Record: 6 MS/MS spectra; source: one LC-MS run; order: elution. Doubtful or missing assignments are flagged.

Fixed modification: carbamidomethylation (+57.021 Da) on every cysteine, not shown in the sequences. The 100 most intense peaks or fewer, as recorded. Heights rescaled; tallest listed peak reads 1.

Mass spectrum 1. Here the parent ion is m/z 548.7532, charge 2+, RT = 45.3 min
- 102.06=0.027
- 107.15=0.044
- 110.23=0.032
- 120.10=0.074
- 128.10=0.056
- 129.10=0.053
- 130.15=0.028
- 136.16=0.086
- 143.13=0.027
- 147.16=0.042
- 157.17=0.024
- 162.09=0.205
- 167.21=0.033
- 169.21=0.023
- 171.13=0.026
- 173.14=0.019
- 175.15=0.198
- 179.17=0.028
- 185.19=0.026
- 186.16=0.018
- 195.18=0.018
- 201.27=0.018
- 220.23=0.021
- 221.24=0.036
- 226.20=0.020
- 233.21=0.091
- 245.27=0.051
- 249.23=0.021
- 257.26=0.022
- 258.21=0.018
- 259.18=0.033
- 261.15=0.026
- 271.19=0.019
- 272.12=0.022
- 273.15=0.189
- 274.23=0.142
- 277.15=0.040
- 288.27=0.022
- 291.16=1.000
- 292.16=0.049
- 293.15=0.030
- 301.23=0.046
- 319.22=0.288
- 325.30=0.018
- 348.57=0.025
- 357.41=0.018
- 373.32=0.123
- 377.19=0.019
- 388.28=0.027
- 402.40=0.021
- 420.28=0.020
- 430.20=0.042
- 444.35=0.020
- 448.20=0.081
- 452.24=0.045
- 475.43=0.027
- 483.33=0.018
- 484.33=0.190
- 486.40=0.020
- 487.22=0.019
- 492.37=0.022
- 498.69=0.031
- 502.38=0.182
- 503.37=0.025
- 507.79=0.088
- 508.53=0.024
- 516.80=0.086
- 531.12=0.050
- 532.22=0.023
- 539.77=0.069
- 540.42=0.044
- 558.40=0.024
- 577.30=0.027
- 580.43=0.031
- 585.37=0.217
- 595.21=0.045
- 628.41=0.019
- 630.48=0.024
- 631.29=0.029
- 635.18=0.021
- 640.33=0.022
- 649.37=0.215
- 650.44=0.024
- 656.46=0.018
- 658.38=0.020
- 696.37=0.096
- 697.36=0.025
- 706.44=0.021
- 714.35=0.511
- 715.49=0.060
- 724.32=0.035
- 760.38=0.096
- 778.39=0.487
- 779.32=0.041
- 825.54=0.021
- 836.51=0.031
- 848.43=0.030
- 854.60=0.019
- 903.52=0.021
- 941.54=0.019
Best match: [Delta:H(2)C(2)]-EYEM[Oxidation]EVVR
Confidence: moderate, 80%
Identified fragments: a1 at 128.10, Y immonium at 136.16, y1-H2O at 157.17, y1 at 175.15, y2 at 274.23, a2 at 291.16, b2-H2O at 301.23, b2 at 319.22, y3 at 373.32, a3 at 420.28, b3-H2O at 430.20, b3 at 448.20, y4-H2O at 484.33, y4 at 502.38, y4 13C at 503.37, b4-H2O at 577.30, b4 at 595.21, y5 at 649.37, y5 13C at 650.44, b5 at 724.32, y6-H2O at 760.38, y6 at 778.39, y6 13C at 779.32

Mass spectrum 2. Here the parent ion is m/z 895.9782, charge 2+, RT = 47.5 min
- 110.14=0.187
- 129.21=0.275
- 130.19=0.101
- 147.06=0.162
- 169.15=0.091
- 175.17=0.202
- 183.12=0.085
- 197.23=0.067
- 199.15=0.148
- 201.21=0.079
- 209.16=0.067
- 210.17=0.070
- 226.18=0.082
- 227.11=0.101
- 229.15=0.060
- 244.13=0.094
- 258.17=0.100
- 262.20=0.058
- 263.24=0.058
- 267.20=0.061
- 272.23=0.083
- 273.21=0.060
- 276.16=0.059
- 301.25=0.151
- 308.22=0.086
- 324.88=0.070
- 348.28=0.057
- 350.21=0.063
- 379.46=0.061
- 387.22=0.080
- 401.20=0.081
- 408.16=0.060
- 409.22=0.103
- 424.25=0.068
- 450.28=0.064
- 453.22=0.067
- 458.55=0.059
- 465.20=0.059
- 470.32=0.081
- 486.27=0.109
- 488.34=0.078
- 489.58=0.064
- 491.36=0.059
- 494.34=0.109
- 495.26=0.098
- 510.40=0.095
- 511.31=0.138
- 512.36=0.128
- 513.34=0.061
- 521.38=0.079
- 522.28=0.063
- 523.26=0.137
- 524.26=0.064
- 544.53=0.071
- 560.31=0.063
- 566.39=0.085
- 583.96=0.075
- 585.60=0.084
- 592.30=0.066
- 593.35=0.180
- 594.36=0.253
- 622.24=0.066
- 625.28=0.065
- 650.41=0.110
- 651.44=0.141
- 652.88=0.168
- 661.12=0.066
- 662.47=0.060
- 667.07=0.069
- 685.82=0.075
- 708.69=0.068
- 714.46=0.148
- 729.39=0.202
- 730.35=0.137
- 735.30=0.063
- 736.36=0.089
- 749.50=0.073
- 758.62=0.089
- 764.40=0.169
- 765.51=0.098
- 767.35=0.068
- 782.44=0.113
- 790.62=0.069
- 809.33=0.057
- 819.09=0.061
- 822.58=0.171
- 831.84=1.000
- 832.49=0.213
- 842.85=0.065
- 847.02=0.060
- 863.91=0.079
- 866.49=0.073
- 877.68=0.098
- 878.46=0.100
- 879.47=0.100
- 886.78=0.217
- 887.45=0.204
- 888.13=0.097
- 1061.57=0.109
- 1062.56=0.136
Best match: ILSRDEFAESRPLEK with an M+1 precursor
Confidence: very strong, 99%
Identified fragments: y1 at 147.06, a2 at 199.15, b2-H2O at 209.16, b2 at 227.11, y2-H2O at 258.17, y2 at 276.16, b4-NH3 at 453.22, b4 at 470.32, y4 at 486.27, y5-NH3 at 625.28, b6 at 714.46, y6 at 729.39, y13(2+) at 782.44, precursor-H2O(2+) at 886.78, b9 at 1061.57

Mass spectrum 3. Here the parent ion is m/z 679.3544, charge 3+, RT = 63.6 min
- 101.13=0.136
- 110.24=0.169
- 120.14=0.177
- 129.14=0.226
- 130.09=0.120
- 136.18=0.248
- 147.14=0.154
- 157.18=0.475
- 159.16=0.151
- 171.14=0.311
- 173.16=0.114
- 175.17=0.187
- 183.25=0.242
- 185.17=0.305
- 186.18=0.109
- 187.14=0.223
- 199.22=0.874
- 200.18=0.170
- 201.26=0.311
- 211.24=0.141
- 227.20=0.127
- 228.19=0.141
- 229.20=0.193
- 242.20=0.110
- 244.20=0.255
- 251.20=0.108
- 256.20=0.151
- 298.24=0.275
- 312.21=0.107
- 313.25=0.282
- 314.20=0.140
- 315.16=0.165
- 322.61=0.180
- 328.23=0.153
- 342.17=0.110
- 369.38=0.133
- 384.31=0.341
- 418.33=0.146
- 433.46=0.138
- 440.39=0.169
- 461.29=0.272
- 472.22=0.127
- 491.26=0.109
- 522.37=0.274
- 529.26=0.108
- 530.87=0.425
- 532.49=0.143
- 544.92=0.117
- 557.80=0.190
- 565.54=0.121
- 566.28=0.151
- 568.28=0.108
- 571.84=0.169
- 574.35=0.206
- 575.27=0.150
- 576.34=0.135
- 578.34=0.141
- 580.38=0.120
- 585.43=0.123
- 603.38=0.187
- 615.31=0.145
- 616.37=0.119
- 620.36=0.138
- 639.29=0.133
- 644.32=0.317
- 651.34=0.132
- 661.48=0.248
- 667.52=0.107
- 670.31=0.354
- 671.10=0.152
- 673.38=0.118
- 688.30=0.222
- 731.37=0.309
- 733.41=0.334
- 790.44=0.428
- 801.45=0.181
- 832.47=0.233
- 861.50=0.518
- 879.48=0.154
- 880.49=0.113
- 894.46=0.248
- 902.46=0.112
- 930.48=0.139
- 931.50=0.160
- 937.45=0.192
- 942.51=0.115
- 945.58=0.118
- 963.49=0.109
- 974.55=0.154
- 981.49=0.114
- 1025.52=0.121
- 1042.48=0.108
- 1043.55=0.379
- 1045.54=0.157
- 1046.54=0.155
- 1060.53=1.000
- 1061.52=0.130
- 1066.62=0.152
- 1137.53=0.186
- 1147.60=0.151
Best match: SVAASAKSISAAMAQ[Deamidated]SQVATR
Confidence: moderate, 75%
Identified fragments: y1-H2O at 157.18, a2 at 159.16, y1 at 175.17, b2 at 187.14, y10(2+) at 532.49, y5 at 574.35, b7 at 615.31, y6 at 661.48, b15(2+) at 688.30, y7 at 790.44, y8 at 861.50, b10 at 902.46, b20(2+) at 931.50

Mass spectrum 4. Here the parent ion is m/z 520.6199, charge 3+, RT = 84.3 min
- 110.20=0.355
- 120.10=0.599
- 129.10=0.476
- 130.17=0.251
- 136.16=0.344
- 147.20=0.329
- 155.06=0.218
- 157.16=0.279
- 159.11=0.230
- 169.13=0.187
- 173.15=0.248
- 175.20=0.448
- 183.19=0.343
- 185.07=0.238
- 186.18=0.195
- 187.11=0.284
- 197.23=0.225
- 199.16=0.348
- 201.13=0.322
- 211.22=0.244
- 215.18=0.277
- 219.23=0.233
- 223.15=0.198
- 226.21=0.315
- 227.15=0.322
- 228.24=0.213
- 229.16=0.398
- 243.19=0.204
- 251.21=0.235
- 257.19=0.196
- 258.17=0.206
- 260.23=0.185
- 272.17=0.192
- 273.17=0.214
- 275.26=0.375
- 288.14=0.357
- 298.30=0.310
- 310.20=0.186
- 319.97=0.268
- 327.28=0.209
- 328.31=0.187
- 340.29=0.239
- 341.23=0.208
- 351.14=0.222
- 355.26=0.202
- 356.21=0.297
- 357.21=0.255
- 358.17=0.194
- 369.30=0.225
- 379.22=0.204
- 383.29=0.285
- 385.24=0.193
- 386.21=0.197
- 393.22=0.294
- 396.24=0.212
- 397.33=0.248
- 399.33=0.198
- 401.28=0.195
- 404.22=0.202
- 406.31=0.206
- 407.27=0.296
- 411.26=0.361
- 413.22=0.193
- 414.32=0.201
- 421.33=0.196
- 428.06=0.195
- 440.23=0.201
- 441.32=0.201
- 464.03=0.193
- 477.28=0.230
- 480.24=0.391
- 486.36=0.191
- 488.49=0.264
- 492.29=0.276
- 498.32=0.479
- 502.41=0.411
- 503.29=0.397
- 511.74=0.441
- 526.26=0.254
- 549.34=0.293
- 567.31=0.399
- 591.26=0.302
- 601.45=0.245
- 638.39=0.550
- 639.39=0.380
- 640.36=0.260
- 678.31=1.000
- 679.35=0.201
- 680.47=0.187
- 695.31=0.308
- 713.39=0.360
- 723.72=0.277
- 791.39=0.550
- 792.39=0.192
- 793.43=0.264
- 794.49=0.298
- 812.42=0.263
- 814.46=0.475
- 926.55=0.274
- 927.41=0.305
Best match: [Delta:H(2)C(2)]-LASLSSALLSNAMQK
Confidence: moderate, 80%
Identified fragments: y1-H2O at 129.10, y1 at 147.20, a2 at 183.19, b2 at 211.22, y2-H2O at 257.19, y2-NH3 at 258.17, y2 at 275.26, b3 at 298.30, a4 at 383.29, b8(2+) at 385.24, b4-H2O at 393.22, y7(2+) at 396.24, y3 at 406.31, b4 at 411.26, y4 at 477.28, b5-H2O at 480.24, y9(2+) at 488.49, b5 at 498.32, b6-H2O at 567.31, y5 at 591.26, y6 at 678.31, y6 13C at 679.35, y7 at 791.39, y7 13C at 792.39

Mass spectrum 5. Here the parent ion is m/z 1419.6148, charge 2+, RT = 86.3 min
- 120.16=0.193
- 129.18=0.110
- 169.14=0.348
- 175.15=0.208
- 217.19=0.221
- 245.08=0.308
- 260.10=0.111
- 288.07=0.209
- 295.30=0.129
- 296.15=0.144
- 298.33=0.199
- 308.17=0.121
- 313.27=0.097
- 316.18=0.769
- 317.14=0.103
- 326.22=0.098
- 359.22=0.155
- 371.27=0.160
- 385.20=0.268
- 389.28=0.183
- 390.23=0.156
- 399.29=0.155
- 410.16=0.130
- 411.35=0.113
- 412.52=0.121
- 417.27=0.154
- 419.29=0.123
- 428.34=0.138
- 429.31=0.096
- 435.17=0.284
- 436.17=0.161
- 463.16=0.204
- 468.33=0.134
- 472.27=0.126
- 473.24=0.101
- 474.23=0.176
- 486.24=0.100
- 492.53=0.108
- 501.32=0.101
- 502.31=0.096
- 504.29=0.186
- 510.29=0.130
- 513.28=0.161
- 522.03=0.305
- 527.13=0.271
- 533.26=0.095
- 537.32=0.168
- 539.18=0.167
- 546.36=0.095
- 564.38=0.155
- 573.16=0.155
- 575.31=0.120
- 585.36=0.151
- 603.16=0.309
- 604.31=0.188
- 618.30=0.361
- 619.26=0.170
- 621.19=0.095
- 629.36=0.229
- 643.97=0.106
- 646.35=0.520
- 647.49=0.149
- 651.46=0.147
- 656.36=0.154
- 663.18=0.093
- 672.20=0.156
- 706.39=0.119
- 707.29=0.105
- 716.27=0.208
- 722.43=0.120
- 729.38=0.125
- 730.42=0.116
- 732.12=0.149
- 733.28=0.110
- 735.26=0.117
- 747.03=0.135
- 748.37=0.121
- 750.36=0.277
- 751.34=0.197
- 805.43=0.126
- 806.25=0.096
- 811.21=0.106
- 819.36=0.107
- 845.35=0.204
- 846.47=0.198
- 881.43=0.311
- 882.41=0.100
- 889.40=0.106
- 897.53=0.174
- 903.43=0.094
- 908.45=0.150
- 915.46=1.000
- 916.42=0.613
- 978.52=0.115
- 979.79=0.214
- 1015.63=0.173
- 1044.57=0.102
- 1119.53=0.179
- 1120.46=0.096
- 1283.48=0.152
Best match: FPAFTGEMPNGDQYYGFPAEN[Deamidated]DELK
Confidence: moderate, 80%
Alternatives: FPAFTGEMPN[Deamidated]GDQYYGFPAENDELK (very weak, 10%)
The site of the modification is ambiguous.
Identified fragments for the first candidate: a2 at 217.19, b2 at 245.08, y2 at 260.10, b3 at 316.18, y3-H2O at 371.27, y3 at 389.28, b4 at 463.16, y4-H2O at 486.24, y4 at 504.29, b5-H2O at 546.36, b5 at 564.38, b6-H2O at 603.16, y5 at 619.26, b6 at 621.19, a7 at 722.43, y6 at 748.37, b7 at 750.36, y7 at 819.36, y14(2+) at 845.35, b8 at 881.43, b8 13C at 882.41, b9 at 978.52, y11 at 1283.48

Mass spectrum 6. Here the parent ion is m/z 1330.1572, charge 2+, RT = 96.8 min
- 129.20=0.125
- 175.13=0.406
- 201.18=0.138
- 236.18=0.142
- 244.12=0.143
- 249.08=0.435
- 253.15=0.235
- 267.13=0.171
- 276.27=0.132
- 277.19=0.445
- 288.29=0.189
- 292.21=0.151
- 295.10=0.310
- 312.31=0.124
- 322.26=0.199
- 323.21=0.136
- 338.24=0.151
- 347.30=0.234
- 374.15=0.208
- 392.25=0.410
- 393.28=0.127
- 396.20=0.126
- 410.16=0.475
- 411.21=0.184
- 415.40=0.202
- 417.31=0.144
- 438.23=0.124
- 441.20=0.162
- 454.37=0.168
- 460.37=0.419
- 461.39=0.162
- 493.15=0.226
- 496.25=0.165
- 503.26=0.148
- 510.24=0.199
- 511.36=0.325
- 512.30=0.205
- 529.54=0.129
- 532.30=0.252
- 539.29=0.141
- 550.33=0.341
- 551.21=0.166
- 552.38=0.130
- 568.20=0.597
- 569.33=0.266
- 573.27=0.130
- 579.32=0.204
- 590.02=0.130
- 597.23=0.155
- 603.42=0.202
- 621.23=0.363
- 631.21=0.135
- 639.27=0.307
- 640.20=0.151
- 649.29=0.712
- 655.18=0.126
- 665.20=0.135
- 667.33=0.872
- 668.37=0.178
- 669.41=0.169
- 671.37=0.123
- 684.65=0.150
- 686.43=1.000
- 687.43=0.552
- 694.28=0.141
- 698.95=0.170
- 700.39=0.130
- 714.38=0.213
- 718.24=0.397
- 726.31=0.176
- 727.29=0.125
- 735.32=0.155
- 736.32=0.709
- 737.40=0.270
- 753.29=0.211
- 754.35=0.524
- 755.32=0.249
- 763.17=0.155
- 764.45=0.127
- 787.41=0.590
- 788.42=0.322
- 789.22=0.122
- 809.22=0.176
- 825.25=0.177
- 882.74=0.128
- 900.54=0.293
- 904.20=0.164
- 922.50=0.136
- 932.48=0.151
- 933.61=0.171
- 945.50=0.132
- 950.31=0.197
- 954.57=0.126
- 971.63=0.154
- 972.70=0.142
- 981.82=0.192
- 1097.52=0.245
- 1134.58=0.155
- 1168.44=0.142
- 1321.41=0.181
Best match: not identified

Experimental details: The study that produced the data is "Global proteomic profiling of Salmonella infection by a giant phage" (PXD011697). Origin (species): Salmonella phage SPN3US. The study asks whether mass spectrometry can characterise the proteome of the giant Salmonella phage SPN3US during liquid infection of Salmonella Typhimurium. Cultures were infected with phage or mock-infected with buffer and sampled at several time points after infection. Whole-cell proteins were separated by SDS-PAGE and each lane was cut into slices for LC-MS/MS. Conditions of this sample: material: cells; medium: M9CA medium with glucose. Digest: trypsin. Acquisition was done on Orbitrap Fusion Lumos. Expect fragment mass errors of up to 0.5 m/z.